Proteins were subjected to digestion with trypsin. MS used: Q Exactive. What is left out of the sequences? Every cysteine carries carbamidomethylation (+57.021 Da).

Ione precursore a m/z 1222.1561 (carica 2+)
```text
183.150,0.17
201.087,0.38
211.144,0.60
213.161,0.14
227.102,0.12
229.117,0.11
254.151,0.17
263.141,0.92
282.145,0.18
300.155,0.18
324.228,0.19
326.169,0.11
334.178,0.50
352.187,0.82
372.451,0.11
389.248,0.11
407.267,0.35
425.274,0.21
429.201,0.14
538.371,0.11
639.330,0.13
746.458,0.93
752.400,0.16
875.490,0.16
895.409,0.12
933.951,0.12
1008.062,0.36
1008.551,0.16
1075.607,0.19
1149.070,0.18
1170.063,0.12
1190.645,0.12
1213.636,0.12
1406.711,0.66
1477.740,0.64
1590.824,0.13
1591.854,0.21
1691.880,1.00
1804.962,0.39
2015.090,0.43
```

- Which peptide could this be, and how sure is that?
  EAVEPLITLATDDTVEPFLNKK
Match confidence: 0.99

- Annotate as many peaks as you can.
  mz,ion
389.248,y3+ +NKK
746.458,y6+ +PFL
875.490,y7+ +E
1075.607,y9+ +TV
1190.645,y10+ +D
1406.711,y12+ +TD
1477.740,y13+ +A
1590.824,y14+ +L
1691.880,y15+ +T
1804.962,y16+ +I
2015.090,y18+ +PL
1008.062,y18++
201.087,b2+ +EA
300.155,b3+ +V
429.201,b4+ +E
639.330,b6+ +PL
282.145,b3-H2O+
1213.636,p-NH3++
183.150,int PL-CO
211.144,int PL
227.102,int EP
229.117,int VE
324.228,int PLI
326.169,int VEP
425.274,int PLIT

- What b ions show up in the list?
  b2, b3, b4 and b6.

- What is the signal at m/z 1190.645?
  Ion: y10+. m/z: 1190.645. Corresponds to the last 10 residues (DTVEPFLNKK), charge 1+.

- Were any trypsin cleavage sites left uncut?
  1 missed, following K21.